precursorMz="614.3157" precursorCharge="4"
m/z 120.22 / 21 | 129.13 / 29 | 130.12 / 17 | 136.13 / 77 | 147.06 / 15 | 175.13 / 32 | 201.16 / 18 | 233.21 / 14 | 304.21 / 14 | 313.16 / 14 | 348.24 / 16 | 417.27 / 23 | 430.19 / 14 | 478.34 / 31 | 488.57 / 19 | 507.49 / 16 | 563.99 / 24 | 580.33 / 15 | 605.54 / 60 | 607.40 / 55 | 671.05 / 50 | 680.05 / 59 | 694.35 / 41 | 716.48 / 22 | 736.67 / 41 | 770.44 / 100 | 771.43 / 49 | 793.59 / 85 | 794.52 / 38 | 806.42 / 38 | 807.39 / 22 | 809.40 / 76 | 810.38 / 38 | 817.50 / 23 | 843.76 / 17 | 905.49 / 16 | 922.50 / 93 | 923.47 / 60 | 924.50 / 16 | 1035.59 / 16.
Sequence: KFAVEEGDHLTMLNVYEAFIK
Confidence: confident
PTMs: none | Calculated monoisotopic mass: 2453.2301 Da | Precursor mass error: +1.5 ppm | Share of listed intensity explained: 48% | Backbone bonds with an ion: 9 of 20 | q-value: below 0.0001 | Species: Mus musculus | Residues whose order the peaks leave open: K1-H9, T11-M12, A18-I20
Fragment annotation: 120.22 = imm. F, 129.13 = y1-H2O, 136.13 = imm. Y, 147.06 = y1, 304.21 = y5²⁺, 478.34 = y4, 507.49 = b9²⁺, 563.99 = b10²⁺, 605.54 = b11-H2O²⁺ or y10-H2O²⁺, 607.40 = y5, 680.05 = b12²⁺, 736.67 = b13²⁺, 770.44 = y6, 771.43 = y6+i, 793.59 = b14²⁺

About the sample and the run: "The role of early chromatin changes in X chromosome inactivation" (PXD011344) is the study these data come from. organism=Mus musculus. Conditions of this sample: strain: TX1072 female embryonic stem cell line or derived clone; material: embryonic stem cell nuclear extract; extract: anti-FLAG immunoprecipitation, on-bead digest. The protease used was trypsin. Precursors were fragmented using HCD; instrument: Orbitrap Fusion. Low-resolution MS/MS; allow 0.5 m/z on fragment masses.